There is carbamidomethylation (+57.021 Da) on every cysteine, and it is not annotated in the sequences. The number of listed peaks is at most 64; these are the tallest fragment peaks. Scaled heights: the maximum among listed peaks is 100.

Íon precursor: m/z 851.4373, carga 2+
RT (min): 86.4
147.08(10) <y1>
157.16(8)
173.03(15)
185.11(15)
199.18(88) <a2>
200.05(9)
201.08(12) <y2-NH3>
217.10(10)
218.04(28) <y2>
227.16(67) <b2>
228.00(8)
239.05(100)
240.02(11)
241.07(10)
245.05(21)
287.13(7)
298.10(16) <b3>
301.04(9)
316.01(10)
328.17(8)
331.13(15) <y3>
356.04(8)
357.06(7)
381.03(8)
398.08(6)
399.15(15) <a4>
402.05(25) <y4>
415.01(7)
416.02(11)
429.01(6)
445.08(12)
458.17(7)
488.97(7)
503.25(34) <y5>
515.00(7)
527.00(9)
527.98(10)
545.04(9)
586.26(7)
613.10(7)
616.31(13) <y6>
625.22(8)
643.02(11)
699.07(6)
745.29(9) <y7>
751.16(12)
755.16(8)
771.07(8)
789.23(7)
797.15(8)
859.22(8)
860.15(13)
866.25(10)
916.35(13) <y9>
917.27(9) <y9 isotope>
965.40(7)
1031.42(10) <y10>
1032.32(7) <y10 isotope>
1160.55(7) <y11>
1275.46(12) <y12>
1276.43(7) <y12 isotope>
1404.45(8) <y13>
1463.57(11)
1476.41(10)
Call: ILAEDEDGNEITALAK - very high
Elemental formula: C72H120N18O29; Precursor mass error: +7.7 ppm; Intensity explained: 45%; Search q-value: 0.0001; Protein match: Putative major head protein (ORF122, F1D1E5); Position in protein: 142-157; Stretches of unproven order: G8-N9

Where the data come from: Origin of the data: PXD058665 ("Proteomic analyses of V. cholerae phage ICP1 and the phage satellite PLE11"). Organisms in this study: Vibrio cholerae O1 biovar El Tor str. N16961 and Vibrio phage ICP1_2006_E. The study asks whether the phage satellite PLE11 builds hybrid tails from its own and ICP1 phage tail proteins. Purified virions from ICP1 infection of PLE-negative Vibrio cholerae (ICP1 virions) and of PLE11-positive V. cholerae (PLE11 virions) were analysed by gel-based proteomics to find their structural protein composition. Experimental condition: strain: ICP1_2006_Dha_E deltaCRISPR deltacas2-3; material: purified ICP1 virions; genotype: PLE-negative host; treatment: infection with ICP1_2006_Dha_E deltaCRISPR deltacas2-3 at MOI 2.5. The digest was prepared with trypsin. The instrument in this experiment was Orbitrap Fusion Lumos; ions were fragmented by HCD. Fragments were measured at unit resolution, so match them within 0.5 m/z.